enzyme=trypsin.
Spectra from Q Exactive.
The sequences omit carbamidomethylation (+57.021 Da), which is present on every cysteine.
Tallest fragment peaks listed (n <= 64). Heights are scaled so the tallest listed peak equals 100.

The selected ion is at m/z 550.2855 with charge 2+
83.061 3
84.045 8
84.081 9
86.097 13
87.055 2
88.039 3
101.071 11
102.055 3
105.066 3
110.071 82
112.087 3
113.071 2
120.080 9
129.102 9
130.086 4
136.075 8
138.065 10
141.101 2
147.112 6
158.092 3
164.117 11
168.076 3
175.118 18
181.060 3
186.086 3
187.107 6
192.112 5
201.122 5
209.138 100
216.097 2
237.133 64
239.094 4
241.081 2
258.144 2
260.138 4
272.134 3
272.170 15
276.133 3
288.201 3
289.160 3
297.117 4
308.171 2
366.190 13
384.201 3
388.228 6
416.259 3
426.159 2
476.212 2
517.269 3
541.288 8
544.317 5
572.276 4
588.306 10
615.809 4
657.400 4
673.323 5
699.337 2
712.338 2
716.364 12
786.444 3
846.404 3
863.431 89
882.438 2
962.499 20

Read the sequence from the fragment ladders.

The 2+ precursor ion, m/z 550.2855, has neutral mass 1098.556 Da.

Start at 19.018 (water plus a proton) and follow the y series from the C-terminus:
y1 175.118: +156.100 = R
y2 289.160: +114.042 = N
y3 388.228: +99.068 = V
y4 517.269: +129.041 = E
y5 588.306: +71.037 = A
y6 716.364: +128.058 = Q
y7 863.431: +147.067 = F
y8 962.499: +99.068 = V
Whole peptide (MH+) minus the last y ion: 137.06 = H

Series: b; read from: N-terminus; start: a proton (1.007):
b2 237.133: +236.126 = maybe H + V; order not shown
b3 384.201: +147.068 = F
b? 712.338: +328.137 = a stretch that the mass alone does not identify
From the final b ion to the whole peptide (MH+ minus water): 369.22 = a stretch that the mass alone does not identify

The spectrum matches HVFQAEVNR, whose calculated mass is 1098.557 Da.

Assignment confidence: high
Annotation: 84.045 [Imm-E-H2O], 87.055 [Imm-N], 101.071 [Imm-Q], 102.055 [Imm-E], 110.071 [Imm-H], 112.087 [Imm-R-NH3], 120.080 [Imm-F], 158.092 [y(1)-NH3+], 175.118 [y(1)+], 209.138 [a(2)+], 237.133 [b(2)+], 272.134 [y(2)-NH3+], 276.133 [internal FQ], 289.160 [y(2)+], 366.190 [b(3)-H2O+], 384.201 [b(3)+], 388.228 [y(3)+], 476.212 [internal FQAE], 517.269 [y(4)+], 588.306 [y(5)+], 699.337 [y(6)-NH3+], 712.338 [b(6)+], 716.364 [y(6)+], 846.404 [y(7)-NH3+], 863.431 [y(7)+], 962.499 [y(8)+]